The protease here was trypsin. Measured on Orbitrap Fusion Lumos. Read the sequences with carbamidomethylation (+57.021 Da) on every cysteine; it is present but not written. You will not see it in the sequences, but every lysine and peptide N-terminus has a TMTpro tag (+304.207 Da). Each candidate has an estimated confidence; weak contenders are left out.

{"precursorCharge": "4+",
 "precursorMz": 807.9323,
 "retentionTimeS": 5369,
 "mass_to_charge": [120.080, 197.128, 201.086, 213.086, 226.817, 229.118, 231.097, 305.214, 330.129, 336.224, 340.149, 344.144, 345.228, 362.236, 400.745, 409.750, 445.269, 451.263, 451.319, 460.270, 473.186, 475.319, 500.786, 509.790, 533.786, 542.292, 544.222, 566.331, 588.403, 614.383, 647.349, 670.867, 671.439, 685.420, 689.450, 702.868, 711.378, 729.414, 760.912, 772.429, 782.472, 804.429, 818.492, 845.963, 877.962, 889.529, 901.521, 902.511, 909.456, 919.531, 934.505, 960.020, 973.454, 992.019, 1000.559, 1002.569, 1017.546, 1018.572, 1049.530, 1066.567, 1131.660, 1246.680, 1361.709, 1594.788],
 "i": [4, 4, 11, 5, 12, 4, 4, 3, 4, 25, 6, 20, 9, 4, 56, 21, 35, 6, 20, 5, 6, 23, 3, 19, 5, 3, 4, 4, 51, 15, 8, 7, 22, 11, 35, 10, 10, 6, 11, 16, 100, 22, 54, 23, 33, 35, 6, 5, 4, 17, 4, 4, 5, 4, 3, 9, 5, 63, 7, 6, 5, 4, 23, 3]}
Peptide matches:
#1 GLLTEAELDDIFSVQNLM(+15.99)HPAYK (high, 99%)
Elemental formula: C133[13C]14H232N30[15N]4O44S
Calculated monoisotopic mass: 3227.7033 Da
Error: -1.0 ppm
Matched intensity: 75%
Backbone bonds with an ion: 21 of 22
Matched peaks: imm F = 120.080; internal EA = 201.086; internal TE-H2O = 213.086; internal LD = 229.118; internal TE = 231.097; whole tag = 305.214; internal EAE = 330.129; internal LDD = 344.144; b1 = 362.236; y1 = 451.319; y5^2 = 460.270; internal ELDD = 473.186; b2 = 475.319; y6^2 = 533.786; b3 = 588.403; y2 = 614.383; y8^2 = 647.349; b4-H2O = 671.439; y3 = 685.420; b4 = 689.450; y9-NH3^2 = 702.868; y9^2 = 711.378; y10^2 = 760.912; y11-CH4SO^2 = 772.429; y4 = 782.472; y11^2 = 804.429; b5 = 818.492; y12-CH4SO^2 = 845.963; y12^2 = 877.962; b6 = 889.529; y5-NH3 = 902.511; y5 = 919.531; y13^2 = 934.505; y14-CH4SO^2 = 960.020; y14^2 = 992.019; b7-H2O = 1000.559; y6-CH4SO = 1002.569; b7 = 1018.572; y15^2 = 1049.530; y6 = 1066.567; b8 = 1131.660; b9 = 1246.680; b10 = 1361.709